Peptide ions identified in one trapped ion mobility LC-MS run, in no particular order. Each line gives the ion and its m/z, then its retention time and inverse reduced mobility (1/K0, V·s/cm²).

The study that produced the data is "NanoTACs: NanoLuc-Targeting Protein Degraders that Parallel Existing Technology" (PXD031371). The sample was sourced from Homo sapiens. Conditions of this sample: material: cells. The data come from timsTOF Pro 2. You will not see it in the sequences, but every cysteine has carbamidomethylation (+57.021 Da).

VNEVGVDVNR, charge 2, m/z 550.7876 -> 1/K0 0.836, RT 43.2 min
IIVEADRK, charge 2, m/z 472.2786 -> 1/K0 0.804, RT 14.1 min
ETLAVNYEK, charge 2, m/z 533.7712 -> 1/K0 0.830, RT 46.3 min
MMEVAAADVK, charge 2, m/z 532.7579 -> 1/K0 0.876, RT 51.8 min
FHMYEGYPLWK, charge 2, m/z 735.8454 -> 1/K0 0.979, RT 85.0 min
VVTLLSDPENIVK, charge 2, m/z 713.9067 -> 1/K0 1.015, RT 88.2 min
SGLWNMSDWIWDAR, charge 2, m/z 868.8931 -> 1/K0 1.073, RT 110.7 min
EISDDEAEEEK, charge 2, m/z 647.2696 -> 1/K0 0.896, RT 35.2 min
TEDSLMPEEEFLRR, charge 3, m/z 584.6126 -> 1/K0 0.837, RT 81.1 min
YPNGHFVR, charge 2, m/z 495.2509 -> 1/K0 0.811, RT 36.5 min
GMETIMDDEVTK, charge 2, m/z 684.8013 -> 1/K0 0.916, RT 67.3 min
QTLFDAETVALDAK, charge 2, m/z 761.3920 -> 1/K0 1.004, RT 89.0 min
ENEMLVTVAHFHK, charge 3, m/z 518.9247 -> 1/K0 0.794, RT 63.7 min
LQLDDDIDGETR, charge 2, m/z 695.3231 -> 1/K0 0.929, RT 64.3 min
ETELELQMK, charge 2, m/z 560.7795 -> 1/K0 0.857, RT 59.1 min
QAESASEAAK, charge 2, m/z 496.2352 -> 1/K0 0.799, RT 11.2 min
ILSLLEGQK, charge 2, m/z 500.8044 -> 1/K0 0.819, RT 67.6 min
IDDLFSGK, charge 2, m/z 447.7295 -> 1/K0 0.781, RT 58.7 min
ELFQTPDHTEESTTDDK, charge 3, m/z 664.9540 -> 1/K0 0.835, RT 52.6 min
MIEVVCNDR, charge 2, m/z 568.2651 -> 1/K0 0.862, RT 48.2 min
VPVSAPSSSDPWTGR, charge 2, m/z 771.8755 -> 1/K0 0.977, RT 63.3 min
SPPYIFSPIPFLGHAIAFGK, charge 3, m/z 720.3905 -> 1/K0 0.961, RT 111.0 min
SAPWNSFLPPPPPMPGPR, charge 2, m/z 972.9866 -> 1/K0 1.099, RT 101.4 min
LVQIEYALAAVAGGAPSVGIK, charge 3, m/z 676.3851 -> 1/K0 0.964, RT 107.2 min
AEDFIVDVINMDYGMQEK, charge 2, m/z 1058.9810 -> 1/K0 1.169, RT 108.9 min
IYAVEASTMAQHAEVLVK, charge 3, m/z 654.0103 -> 1/K0 0.915, RT 83.0 min
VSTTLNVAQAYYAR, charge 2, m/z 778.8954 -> 1/K0 1.017, RT 71.4 min
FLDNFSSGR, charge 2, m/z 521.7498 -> 1/K0 0.822, RT 59.5 min
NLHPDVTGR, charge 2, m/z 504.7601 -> 1/K0 0.816, RT 17.2 min
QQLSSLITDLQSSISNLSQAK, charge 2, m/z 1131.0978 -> 1/K0 1.266, RT 111.5 min
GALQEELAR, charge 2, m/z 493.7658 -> 1/K0 0.844, RT 44.1 min
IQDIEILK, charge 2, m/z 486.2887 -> 1/K0 0.814, RT 74.7 min
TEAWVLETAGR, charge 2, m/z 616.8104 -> 1/K0 0.909, RT 69.5 min
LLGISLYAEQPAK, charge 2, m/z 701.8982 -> 1/K0 0.978, RT 86.9 min
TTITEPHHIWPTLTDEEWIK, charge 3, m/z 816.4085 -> 1/K0 0.938, RT 92.0 min
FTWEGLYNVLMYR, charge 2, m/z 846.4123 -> 1/K0 1.068, RT 111.8 min
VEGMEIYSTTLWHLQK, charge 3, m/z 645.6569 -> 1/K0 0.898, RT 92.4 min
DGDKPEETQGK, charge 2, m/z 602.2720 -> 1/K0 0.855, RT 11.1 min
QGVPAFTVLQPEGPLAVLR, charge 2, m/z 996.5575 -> 1/K0 1.145, RT 107.7 min
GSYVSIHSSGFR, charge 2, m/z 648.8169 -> 1/K0 0.934, RT 48.6 min
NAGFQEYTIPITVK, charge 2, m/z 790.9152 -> 1/K0 1.010, RT 88.2 min
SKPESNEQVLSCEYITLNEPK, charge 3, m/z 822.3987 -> 1/K0 1.039, RT 75.8 min
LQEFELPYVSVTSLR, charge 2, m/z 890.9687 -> 1/K0 1.088, RT 102.7 min
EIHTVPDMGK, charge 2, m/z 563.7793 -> 1/K0 0.842, RT 40.6 min
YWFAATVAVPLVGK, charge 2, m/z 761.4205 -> 1/K0 0.995, RT 103.3 min
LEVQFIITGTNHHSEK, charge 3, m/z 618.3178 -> 1/K0 0.847, RT 64.5 min
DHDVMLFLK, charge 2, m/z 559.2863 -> 1/K0 0.891, RT 77.3 min
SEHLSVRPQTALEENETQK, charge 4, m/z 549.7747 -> 1/K0 0.765, RT 48.1 min
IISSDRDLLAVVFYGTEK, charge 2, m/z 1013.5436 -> 1/K0 1.185, RT 101.4 min